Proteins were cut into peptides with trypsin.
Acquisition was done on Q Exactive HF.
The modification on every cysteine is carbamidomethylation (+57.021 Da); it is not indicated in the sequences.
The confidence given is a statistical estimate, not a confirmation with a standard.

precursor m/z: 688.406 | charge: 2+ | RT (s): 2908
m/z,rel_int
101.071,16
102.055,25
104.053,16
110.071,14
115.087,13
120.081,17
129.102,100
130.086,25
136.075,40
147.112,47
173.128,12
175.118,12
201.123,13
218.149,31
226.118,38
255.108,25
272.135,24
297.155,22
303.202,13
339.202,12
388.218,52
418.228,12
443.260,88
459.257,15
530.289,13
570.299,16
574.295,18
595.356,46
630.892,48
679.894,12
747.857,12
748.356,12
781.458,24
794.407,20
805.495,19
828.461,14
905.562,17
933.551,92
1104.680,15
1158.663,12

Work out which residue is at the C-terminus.
Residue: lysine (K).

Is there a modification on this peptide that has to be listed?
No modification to report.

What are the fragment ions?
immonium Q 101.071, y1-H2O 129.102, y1-NH3 130.086, y1 147.112, y2-NH3 201.123, y2 218.149, int. QP 226.118, b2-NH3 255.108, b2 272.135, int. PQA 297.155, int. PLQ 339.202, y4 443.260, b5 595.356, y11^2 630.892, parent-NH3^2 679.894, y7 781.458, b7 805.495, a8 905.562, b8 933.551, y10 1104.680, b10 1158.663

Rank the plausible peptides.
DRPLLPLQPQAK, probability 0.99

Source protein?
Clustered mitochondria protein homolog (A0A7M7GCA3), residues 252 to 263.

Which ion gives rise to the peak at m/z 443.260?
The ion y4 accounts for m/z 443.260: the last 4 residues (PQAK), charge 1+.

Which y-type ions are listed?
y1, y2, y4, y7, y10 and y11.